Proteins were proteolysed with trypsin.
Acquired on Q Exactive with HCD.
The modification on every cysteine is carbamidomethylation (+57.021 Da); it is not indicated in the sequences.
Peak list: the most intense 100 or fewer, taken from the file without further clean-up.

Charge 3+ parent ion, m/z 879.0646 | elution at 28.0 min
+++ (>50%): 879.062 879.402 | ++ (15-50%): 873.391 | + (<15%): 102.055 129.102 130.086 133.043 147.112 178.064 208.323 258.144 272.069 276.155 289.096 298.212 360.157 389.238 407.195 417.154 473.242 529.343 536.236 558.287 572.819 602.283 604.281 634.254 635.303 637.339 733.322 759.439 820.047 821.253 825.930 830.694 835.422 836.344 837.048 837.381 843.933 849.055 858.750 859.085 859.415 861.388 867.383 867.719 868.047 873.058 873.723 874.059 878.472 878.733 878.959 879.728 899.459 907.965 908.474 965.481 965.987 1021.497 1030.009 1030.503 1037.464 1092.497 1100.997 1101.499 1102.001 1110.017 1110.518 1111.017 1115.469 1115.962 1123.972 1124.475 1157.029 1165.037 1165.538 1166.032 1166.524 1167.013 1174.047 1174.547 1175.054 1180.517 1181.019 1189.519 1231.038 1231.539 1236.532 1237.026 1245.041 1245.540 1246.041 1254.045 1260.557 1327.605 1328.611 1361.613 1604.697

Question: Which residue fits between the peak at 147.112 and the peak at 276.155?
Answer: The gap is 129.043, which matches glutamate (E), residue mass 129.043.

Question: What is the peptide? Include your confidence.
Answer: CQQCEDQQREEATRLQGELEK
Estimated confidence: firm, 99%
Runners-up: -

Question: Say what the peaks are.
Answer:
102.055: immonium E
129.102: y1-H2O
130.086: y1-NH3
133.043: a1
147.112: y1
258.144: y2-H2O
272.069: b2-NH3
276.155: y2
289.096: b2
389.238: y3
417.154: b3
572.819: y10(2+)
637.339: y11(2+)
821.253: b6
843.933: y14(2+)
873.058: prec-H2O(3+)
873.391: prec-NH3(3+)
873.723: prec-NH3(3+) 13C
874.059: prec-NH3(3+) 13C2
879.062: prec(3+)
879.402: prec(3+) 13C
899.459: y15-NH3(2+)
907.965: y15(2+)
908.474: y15(2+) 13C
965.481: y16(2+)
965.987: y16(2+) 13C
1030.009: y17(2+)
1030.503: y17(2+) 13C
1101.499: y18-NH3(2+)
1102.001: y18-NH3(2+) 13C
1110.017: y18(2+)
1110.518: y18(2+) 13C
1111.017: y18(2+) 13C2
1115.469: b18-NH3(2+)
1115.962: b18-NH3(2+) 13C
1123.972: b18(2+)
1124.475: b18(2+) 13C
1165.037: y19-H2O(2+)
1165.538: y19-NH3(2+)
1166.032: y19-NH3(2+) 13C
1166.524: y19-NH3(2+) 13C2
1174.047: y19(2+)
1174.547: y19(2+) 13C
1175.054: y19(2+) 13C2
1180.517: b19(2+)
1181.019: b19(2+) 13C
1236.532: b20-NH3(2+)
1237.026: b20-NH3(2+) 13C
1245.041: b20(2+)
1245.540: b20(2+) 13C
1246.041: b20(2+) 13C2

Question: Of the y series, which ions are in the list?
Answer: y1, y2, y3, y10, y11, y14, y15, y16, y17, y18 and y19.

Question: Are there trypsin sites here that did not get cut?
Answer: 2, namely after R9 and R14.

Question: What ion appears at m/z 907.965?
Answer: What appears at m/z 907.965 is y15(2+), namely the last 15 residues (QQREEATRLQGELEK), charge 2+.

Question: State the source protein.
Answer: Sarcolemmal membrane-associated protein (SLMAP, Q14BN4), residues 641 to 661.